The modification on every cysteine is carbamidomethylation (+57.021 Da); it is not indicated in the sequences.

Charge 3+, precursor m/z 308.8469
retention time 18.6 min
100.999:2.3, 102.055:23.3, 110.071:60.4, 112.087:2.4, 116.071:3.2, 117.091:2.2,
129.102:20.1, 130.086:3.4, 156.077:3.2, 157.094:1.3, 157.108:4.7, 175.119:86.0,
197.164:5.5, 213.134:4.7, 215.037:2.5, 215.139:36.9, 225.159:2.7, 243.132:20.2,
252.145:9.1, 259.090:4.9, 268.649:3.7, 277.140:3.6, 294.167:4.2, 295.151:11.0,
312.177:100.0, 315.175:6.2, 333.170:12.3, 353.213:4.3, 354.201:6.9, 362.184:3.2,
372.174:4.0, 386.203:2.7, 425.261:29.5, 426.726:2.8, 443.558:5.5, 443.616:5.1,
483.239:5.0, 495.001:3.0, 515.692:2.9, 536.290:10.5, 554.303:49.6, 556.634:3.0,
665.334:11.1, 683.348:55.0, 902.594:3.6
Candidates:
* KLEEIHR [about even, 50%]
* KIEELHR [about even, 50%]
Mass alone cannot separate the I and L versions.
Precursor neutral mass: 923.519 Da
Peak labels under the best match: {"102.055": "imm E", "110.071": "imm H", "112.087": "imm R-NH3", "157.108": "y1-H2O", "175.119": "y1", "213.134": "y3^2", "215.139": "LE-CO internal", "225.159": "b2-NH3", "243.132": "LE internal", "259.090": "EE internal", "268.649": "y4-H2O^2", "294.167": "y2-H2O", "295.151": "y2-NH3", "312.177": "y2", "333.170": "y5-H2O^2", "353.213": "b3-H2O", "354.201": "b3-NH3", "372.174": "LEE internal", "425.261": "y3", "483.239": "b4-NH3", "536.290": "y4-H2O", "554.303": "y4", "665.334": "y5-H2O", "683.348": "y5"}

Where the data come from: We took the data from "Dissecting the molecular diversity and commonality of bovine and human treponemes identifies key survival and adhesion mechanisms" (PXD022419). Recorded for this sample: material: cell pellet. The protease used was trypsin. Tandem mass spectra were obtained on Q Exactive.